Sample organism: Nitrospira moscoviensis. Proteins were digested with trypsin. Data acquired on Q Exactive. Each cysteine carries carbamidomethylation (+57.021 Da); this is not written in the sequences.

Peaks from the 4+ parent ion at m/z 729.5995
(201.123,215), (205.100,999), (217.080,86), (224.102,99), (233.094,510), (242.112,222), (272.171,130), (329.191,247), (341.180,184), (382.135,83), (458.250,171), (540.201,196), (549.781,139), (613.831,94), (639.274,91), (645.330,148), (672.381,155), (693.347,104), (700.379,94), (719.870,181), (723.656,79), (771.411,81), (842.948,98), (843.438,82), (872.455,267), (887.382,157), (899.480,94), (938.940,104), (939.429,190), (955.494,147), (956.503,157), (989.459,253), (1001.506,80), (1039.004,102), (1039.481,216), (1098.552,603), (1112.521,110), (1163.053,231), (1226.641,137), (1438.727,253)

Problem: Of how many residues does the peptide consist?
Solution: Residues: 26.

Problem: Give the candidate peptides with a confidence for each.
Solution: TMASTVTFVTGHEDPDKPETALEWPR
Confidence: 0.99

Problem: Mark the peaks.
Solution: 205.100 a2+; 1098.552 y9+; 233.094 b2+; 872.455 y7+; 989.459 y17++; 1438.727 y12+; 1163.053 y20++; 201.123 int. TV; 341.180 int. PDK; 719.870 y12++; 458.250 y3+; 549.781 y9++; 1226.641 y10+; 272.171 y2+; 1112.521 y19++; 938.940 y16++; 1039.004 y18++; 613.831 y10++; 700.379 y5+; 382.135 int. HED; 771.411 y6+; 1001.506 y8+

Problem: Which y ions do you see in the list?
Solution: y2, y3, y5, y6, y7, y8, y9, y10, y12, y16, y17, y18, y19 and y20.

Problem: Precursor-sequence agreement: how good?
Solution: The m/z calculates to 729.6025, so the error is -4.1 ppm.